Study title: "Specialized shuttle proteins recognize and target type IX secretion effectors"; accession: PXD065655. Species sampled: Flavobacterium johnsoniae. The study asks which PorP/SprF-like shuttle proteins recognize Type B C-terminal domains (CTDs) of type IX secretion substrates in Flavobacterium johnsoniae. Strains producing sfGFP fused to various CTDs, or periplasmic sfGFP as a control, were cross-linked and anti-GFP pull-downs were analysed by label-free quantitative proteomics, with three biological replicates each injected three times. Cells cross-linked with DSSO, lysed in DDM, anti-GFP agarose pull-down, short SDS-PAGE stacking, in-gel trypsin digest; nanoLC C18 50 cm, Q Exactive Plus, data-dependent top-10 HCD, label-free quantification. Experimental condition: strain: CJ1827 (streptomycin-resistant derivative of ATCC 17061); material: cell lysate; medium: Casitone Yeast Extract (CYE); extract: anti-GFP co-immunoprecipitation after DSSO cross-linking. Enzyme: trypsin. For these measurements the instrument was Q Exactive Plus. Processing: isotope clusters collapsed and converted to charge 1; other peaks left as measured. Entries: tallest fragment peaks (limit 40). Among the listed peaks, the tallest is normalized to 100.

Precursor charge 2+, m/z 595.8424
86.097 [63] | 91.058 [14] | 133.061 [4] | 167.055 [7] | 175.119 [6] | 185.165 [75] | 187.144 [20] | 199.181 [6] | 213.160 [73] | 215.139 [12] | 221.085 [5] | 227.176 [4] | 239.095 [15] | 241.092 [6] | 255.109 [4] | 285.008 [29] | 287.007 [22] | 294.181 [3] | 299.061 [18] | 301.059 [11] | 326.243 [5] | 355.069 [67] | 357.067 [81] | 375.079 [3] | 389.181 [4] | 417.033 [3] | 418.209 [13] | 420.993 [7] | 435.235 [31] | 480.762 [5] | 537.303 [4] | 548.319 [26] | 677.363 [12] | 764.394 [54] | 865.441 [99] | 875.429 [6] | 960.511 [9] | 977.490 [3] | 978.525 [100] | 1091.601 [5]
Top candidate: VLLTSEIPYR, very strong
Modifications: none
Elemental formula: C55H91N13O16
Calculated monoisotopic mass: 1189.6707 Da
Cleavages seen: 8 of 9
Residues the ladder does not order: P8-Y9
Marked peaks: 86.10: imm(L/I); 175.12: y1; 185.17: a2; 187.14: int LT-CO; 199.18: int LL-CO; 213.16: b2; 215.14: int LT; 227.18: int LL; 326.24: b3; 418.21: y3-NH3; 435.24: y3; 480.76: y8-H2O^2; 537.30: y9-H2O^2; 548.32: y4; 677.36: y5; 764.39: y6; 865.44: y7; 960.51: y8-H2O; 978.53: y8; 1091.60: y9